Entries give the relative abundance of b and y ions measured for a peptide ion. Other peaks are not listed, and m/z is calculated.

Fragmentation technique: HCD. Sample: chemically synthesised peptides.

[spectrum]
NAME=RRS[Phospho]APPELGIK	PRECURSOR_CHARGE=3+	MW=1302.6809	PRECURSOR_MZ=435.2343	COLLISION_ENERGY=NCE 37
ProductMz;Abundance;Ion
147.11;10000;y1
157.11;2000;b2++
159.11;600;y3++
240.61;5098;b3++
260.20;1400;y2
276.13;2600;b4++
313.21;2000;b2
317.22;1700;y3
324.65;4500;b5++
373.18;1000;b6++
377.23;500;y7++
430.30;2300;y4
437.70;9399;b7++
522.75;1899;b9++
551.24;2400;b4
559.34;400;y5
648.30;400;b5
656.40;3201;y6
753.45;2200;y7
824.49;300;y8
874.39;1200;b7
1044.50;500;b9

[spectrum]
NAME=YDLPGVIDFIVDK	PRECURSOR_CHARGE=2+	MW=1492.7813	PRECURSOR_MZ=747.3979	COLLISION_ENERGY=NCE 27
ProductMz;Abundance;Ion
147.11;200;y1
262.14;500;y2
279.10;4800;b2
361.21;500;y3
392.18;1000;b3
474.29;200;y4
551.81;10000;y10++
608.35;2500;y11++
621.36;600;y5
645.32;200;b6
736.39;900;y6
849.47;2100;y7
948.54;500;y8
1005.56;2000;y9
1102.61;9102;y10
1215.70;400;y11
1330.73;200;y12

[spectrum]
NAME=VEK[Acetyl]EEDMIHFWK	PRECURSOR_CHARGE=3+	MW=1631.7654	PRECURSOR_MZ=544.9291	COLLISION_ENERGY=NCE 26
ProductMz;Abundance;Ion
147.11;600;y1
229.12;2300;b2
309.16;600;y4++
333.19;800;y2
365.71;200;y5++
399.22;800;b3
431.23;700;y6++
480.26;1200;y3
488.74;400;y7++
528.27;200;b4
553.26;700;y8++
577.26;300;b9++
617.32;1801;y4
617.78;2200;y9++
702.83;10000;y10++
730.40;600;y5
767.36;3899;y11++
772.34;600;b6
861.44;400;y6
903.38;300;b7
976.47;600;y7
1105.51;800;y8
1234.56;600;y9

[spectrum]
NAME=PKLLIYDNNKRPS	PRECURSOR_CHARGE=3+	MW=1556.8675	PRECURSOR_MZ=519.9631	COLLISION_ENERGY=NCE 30
ProductMz;Abundance;Ion
106.05;300;y1
203.10;3101;y2
226.15;3201;b2
301.17;300;y5++
339.24;1600;b3
358.20;1200;y6++
359.20;1100;y3
415.71;600;y7++
422.25;200;b7++
452.32;600;b4
487.30;500;y4
497.24;2300;y8++
553.78;3899;y9++
565.41;500;b5
601.34;600;y5
610.33;4600;y10++
666.87;10000;y11++
678.39;200;b11++
715.38;900;y6
730.91;4600;y12++
830.41;1300;y7
993.47;2200;y8
1106.56;900;y9
1219.64;100;y10

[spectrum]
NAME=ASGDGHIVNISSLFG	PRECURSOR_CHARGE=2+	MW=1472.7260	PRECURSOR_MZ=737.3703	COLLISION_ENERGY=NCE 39
ProductMz;Abundance;Ion
159.08;1300;b2
223.11;10000;y2
331.12;100;b4
336.19;200;y3
369.18;300;b8++
426.20;1300;b9++
482.75;600;b10++
525.21;9302;b6
638.29;8901;b7
737.36;6401;b8
851.40;9902;b9
964.48;3501;b10
1051.52;400;b11
1138.55;1000;b12